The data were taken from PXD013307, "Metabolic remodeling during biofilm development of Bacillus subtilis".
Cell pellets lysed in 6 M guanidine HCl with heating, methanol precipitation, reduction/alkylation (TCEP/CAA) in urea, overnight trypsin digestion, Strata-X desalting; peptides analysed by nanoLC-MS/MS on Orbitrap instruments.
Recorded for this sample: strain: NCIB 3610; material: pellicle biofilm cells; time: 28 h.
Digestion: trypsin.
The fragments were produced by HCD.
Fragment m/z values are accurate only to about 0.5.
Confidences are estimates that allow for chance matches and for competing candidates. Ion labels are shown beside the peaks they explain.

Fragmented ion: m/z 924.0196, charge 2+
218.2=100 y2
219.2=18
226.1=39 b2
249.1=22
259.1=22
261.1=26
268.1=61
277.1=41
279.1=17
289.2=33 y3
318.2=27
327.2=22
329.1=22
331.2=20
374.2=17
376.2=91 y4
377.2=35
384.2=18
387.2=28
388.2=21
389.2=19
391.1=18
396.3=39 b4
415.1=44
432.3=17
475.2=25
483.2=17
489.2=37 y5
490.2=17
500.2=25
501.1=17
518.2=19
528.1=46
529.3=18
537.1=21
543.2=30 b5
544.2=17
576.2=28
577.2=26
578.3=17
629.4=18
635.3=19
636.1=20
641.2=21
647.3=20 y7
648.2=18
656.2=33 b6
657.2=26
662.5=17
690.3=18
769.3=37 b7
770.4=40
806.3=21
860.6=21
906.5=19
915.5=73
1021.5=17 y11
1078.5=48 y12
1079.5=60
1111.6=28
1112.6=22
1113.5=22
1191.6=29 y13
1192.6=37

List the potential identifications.
KPGIFLLGGSTESAISAAK - 99%

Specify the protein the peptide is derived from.
N-acetyl-S-alkylcysteine monooxygenase (cmoO, O34846), residues 164 to 182.